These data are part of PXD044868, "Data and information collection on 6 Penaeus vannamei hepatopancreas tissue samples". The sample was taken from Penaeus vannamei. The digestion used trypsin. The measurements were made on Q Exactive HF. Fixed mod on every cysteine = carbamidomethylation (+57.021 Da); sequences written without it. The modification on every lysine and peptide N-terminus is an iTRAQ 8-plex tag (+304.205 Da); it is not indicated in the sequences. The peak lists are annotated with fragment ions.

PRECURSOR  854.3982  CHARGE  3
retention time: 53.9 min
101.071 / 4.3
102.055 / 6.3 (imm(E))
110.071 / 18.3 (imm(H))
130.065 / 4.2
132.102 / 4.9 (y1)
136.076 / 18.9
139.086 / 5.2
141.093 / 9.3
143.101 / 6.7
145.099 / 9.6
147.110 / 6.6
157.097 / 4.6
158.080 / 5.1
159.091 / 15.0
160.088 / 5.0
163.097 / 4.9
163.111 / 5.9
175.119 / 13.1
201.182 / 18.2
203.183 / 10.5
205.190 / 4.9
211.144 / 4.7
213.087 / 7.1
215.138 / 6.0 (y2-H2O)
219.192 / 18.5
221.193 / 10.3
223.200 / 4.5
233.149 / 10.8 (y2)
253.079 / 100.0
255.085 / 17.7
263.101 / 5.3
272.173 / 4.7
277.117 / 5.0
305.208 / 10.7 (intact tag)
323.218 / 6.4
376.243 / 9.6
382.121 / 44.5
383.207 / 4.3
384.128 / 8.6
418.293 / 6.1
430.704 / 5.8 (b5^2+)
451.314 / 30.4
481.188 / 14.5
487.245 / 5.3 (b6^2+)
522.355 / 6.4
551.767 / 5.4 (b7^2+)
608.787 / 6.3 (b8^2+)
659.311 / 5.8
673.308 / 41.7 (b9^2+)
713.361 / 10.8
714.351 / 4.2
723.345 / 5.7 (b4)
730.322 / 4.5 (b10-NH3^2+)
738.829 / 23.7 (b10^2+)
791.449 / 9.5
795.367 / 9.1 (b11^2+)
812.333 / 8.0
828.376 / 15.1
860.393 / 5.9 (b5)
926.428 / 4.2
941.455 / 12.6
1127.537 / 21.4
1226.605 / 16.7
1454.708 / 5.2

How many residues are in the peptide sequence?
Length: 19 residues.

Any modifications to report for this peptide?
None to report.

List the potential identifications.
STDDHLENEMIFDSNFETL [0.99]

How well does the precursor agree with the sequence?
Calculation gives m/z 854.3933, hence an error of +5.7 ppm.

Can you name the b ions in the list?
b4, b5, b6, b7, b8, b9, b10 and b11.

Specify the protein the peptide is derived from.
Beta-1,3-glucan binding protein (C7M84_011250, A0A423T1V1), residues 1340 to 1358.